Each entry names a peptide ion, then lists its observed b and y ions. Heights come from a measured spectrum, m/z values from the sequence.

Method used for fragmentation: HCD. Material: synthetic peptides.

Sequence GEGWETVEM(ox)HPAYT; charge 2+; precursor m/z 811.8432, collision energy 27
-----
• 120.066(4) y(1)
• 187.071(31) b(2)
• 283.129(27) y(2)
• 430.172(38) b(4)
• 451.219(47) y(4)
• 559.215(26) b(5)
• 588.278(24) y(5)
• 597.261(3) y(10)^2
• 635.264(1) b(11)^2
• 660.262(14) b(6)
• 670.782(5) b(12)^2
• 690.300(10) y(11)^2
• 718.811(7) y(12)^2
• 735.313(27) y(6)
• 752.314(11) b(13)^2
• 759.331(11) b(7)
• 864.356(71) y(7)
• 888.373(3) b(8)
• 963.424(52) y(8)
• 1035.409(2) b(9)
• 1064.472(100) y(9)
• 1172.468(9) b(10)
• 1193.514(76) y(10)
• 1340.558(5) b(12)
• 1379.594(4) y(11)
• 1436.615(7) y(12)
-----

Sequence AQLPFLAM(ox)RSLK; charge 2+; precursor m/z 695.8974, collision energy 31
-----
• 147.113(7) y(1)
• 200.103(100) b(2)
• 260.197(2) y(2)
• 313.187(17) b(3)
• 417.747(1) y(7)^2
• 491.281(3) y(8)^2
• 503.330(2) y(4)
• 539.807(73) y(9)^2
• 557.308(2) b(5)
• 596.350(24) y(10)^2
• 650.365(3) y(5)
• 660.379(2) y(11)^2
• 670.392(1) b(6)
• 721.403(10) y(6)
• 834.487(7) y(7)
• 981.555(7) y(8)
• 1078.608(53) y(9)
• 1191.692(7) y(10)
• 1244.682(2) b(11)
-----

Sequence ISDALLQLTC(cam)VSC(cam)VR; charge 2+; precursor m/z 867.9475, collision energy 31
-----
• 175.119(9) y(1)
• 201.123(4) b(2)
• 274.187(3) y(2)
• 316.150(21) b(3)
• 387.187(60) b(4)
• 434.218(7) y(3)
• 500.271(40) b(5)
• 521.250(23) y(4)
• 613.356(7) b(6)
• 620.318(13) y(5)
• 741.414(8) b(7)
• 780.349(26) y(6)
• 854.498(3) b(8)
• 881.397(59) y(7)
• 994.481(68) y(8)
• 1122.539(100) y(9)
• 1235.624(70) y(10)
• 1348.708(17) y(11)
• 1534.772(3) y(13)
-----

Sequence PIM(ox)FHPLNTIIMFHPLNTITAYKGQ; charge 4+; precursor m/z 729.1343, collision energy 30
-----
• 147.076(19) y(1)
• 204.098(18) y(2)
• 211.144(50) b(2)
• 283.650(2) y(5)^2
• 321.657(5) b(5)^2
• 332.193(62) y(3)
• 334.174(6) y(6)^2
• 358.180(8) b(3)
• 370.183(7) b(6)^2
• 426.725(12) b(7)^2
• 483.747(19) b(8)^2
• 495.256(42) y(4)
• 497.265(2) y(13)^3
• 505.248(7) b(4)
• 534.271(29) b(9)^2
• 566.293(32) y(5)
• 570.295(8) b(14)^3
• 590.813(15) b(10)^2
• 603.330(19) y(11)^2
• 640.341(6) b(16)^3
• 642.307(38) b(5)
• 647.355(13) b(11)^2
• 667.341(100) y(6)
• 671.859(8) y(12)^2
• 678.355(11) b(17)^3
• 712.037(12) b(18)^3
• 712.875(6) b(12)^2
• 745.394(6) y(13)^2
• 758.077(4) y(20)^3
• 780.425(11) y(7)
• 783.415(5) b(20)^3
• 786.409(2) b(13)^2
• 803.763(2) y(21)^3
• 810.914(11) y(14)^2
• 852.444(6) b(7)
• 854.939(11) b(14)^2
• 867.456(22) y(15)^2
• 881.473(11) y(8)
• 901.798(17) y(23)^3
• 923.998(5) y(16)^2
• 939.492(13) y(24)^3
• 966.487(6) b(8)
• 974.522(5) y(17)^2
• 995.516(14) y(9)
• 1017.029(13) b(17)^2
• 1031.543(11) y(18)^2
• 1067.534(30) b(9)
• 1108.600(3) y(10)
• 1124.094(5) b(19)^2
• 1136.612(6) y(20)^2
• 1205.652(25) y(11)
-----

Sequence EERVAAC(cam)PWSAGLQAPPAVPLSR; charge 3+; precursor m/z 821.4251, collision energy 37
-----
• 175.119(5) y(1)
• 370.227(9) y(7)^2
• 408.687(2) b(7)^2
• 415.194(2) b(3)
• 418.753(26) y(8)^2
• 457.213(1) b(8)^2
• 472.288(29) y(4)
• 514.262(2) b(4)
• 550.253(4) b(9)^2
• 571.356(6) y(5)
• 585.299(4) b(5)
• 593.769(4) b(10)^2
• 642.393(7) y(6)
• 656.336(8) b(6)
• 657.798(4) b(12)^2
• 739.446(28) y(7)
• 816.367(27) b(7)
• 836.499(100) y(8)
• 907.536(28) y(9)
• 913.420(1) b(8)
• 1035.595(15) y(10)
• 1099.499(7) b(9)
• 1148.679(2) y(11)
• 1186.531(5) b(10)
• 1205.700(6) y(12)
• 1257.568(4) b(11)
• 1276.737(3) y(13)
• 1314.590(13) b(12)
• 1363.769(2) y(14)
• 1427.674(3) b(13)
• 1555.732(2) b(14)
• 1626.769(3) b(15)
-----

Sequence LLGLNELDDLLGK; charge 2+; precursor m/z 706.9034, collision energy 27
-----
• 147.113(3) y(1)
• 204.134(30) y(2)
• 227.175(48) b(2)
• 284.197(45) b(3)
• 317.218(12) y(3)
• 397.281(8) b(4)
• 430.302(7) y(4)
• 508.767(5) y(9)^2
• 511.324(4) b(5)
• 545.329(9) y(5)
• 565.309(2) y(10)^2
• 593.819(5) y(11)^2
• 640.366(4) b(6)
• 650.361(25) y(12)^2
• 660.356(23) y(6)
• 753.451(2) b(7)
• 773.440(31) y(7)
• 868.477(1) b(8)
• 902.483(23) y(8)
• 983.504(6) b(9)
• 1016.526(65) y(9)
• 1096.589(4) b(10)
• 1129.610(10) y(10)
• 1186.631(100) y(11)
• 1209.672(2) b(11)
• 1299.715(5) y(12)
-----

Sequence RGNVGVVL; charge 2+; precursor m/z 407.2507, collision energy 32
-----
• 132.102(27) y(1)
• 231.170(18) y(2)
• 242.635(6) b(5)^2
• 328.173(7) b(3)
• 427.241(5) b(4)
• 484.263(59) b(5)
• 583.331(100) b(6)
• 682.399(21) b(7)
-----

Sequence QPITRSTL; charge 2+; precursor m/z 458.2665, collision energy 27
-----
• 132.102(31) y(1)
• 233.150(9) y(2)
• 298.679(2) b(5)^2
• 345.711(6) y(6)^2
• 392.719(39) b(7)^2
• 394.237(11) y(7)^2
• 440.250(7) b(4)
• 476.283(28) y(4)
• 577.330(100) y(5)
• 690.414(78) y(6)
• 787.467(7) y(7)
-----